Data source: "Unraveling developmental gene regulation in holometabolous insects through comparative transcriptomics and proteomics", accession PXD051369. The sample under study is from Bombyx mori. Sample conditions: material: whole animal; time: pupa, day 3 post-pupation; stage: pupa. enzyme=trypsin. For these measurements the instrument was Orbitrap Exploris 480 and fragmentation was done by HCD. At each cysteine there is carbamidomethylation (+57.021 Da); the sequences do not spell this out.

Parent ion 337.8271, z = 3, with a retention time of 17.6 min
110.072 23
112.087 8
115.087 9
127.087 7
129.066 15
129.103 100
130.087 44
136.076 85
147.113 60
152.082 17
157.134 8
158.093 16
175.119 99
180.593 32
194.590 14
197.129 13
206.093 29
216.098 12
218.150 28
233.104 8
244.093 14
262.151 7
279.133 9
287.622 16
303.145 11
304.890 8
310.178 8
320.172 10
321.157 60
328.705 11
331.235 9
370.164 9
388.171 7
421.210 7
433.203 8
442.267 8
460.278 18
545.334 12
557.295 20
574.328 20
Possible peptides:
  (ac)-HAHADQYK (prob. 80%)
  anything else (prob. 20%)
Observed mass: 1010.459 Da
Annotation: 129.103 is y1-18; 136.076 is imm. Y; 147.113 is y1; 130.087 is y1-17; 110.072 is imm. H; 152.082 is a1; 287.622 is b5^2; 194.590 is b3^2; 370.164 is b3-18; 233.104 is b2-18; 310.178 is y2; 421.210 is y3-17; 388.171 is b3